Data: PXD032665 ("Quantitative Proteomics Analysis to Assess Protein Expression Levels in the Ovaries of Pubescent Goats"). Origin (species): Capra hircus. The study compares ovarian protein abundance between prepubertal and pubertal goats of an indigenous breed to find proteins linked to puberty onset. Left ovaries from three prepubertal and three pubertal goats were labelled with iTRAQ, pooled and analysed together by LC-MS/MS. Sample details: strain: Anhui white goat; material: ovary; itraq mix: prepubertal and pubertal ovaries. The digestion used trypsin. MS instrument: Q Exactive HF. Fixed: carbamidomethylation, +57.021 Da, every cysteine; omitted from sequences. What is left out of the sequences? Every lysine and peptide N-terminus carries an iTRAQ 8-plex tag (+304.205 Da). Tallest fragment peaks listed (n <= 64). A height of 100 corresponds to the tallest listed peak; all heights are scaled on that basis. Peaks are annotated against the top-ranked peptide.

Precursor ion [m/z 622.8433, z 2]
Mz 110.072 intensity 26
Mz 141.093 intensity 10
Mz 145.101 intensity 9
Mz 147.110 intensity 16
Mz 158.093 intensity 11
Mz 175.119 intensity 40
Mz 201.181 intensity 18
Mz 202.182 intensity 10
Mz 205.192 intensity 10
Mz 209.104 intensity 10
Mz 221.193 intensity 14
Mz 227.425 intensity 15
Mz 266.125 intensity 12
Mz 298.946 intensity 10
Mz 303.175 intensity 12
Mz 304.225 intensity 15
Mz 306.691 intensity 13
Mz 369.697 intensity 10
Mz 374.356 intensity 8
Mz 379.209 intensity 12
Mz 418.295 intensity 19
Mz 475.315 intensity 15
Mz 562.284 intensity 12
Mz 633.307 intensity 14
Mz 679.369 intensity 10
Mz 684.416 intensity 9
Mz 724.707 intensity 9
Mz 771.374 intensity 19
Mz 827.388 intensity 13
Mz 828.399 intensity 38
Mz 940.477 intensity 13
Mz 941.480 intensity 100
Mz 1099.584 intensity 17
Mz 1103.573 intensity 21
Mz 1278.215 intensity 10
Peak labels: 175.119 -> y1 +R, 303.175 -> y3 +GA, 633.307 -> y6 +AMQ, 827.388 -> y8 +GH, 418.295 -> b1 +L, 475.315 -> b2 +G, 158.093 -> y1-NH3, 266.125 -> int GHA, 110.072 -> imm(H)
Peptide matches:
  LGHAMQGAR, almost certain, 98%
Modifications: only the fixed ones | Molecular formula: C45[13C]7H89N18[15N]O14S | Error: -3.4 ppm | Bond coverage: 5 of 8 | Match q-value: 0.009 | Order taken from the database: A4-Q6, G7-A8